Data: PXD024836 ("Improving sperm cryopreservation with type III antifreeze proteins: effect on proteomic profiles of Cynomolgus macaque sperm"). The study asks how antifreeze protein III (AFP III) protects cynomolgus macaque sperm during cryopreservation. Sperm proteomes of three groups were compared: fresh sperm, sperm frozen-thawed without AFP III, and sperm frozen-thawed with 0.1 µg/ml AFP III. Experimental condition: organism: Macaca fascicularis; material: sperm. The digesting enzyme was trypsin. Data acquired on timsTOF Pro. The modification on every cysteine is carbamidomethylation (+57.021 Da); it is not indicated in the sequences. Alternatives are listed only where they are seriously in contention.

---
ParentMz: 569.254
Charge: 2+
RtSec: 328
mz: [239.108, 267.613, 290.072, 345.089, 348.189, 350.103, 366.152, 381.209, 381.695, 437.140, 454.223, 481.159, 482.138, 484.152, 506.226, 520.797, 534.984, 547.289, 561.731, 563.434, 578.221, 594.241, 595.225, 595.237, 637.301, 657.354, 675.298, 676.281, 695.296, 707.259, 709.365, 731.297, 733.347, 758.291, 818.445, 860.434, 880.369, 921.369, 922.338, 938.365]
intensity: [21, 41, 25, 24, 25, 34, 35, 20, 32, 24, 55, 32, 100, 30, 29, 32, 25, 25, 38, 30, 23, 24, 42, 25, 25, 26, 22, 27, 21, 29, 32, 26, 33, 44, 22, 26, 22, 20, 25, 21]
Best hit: no confident match
Observed mass: 1136.493 Da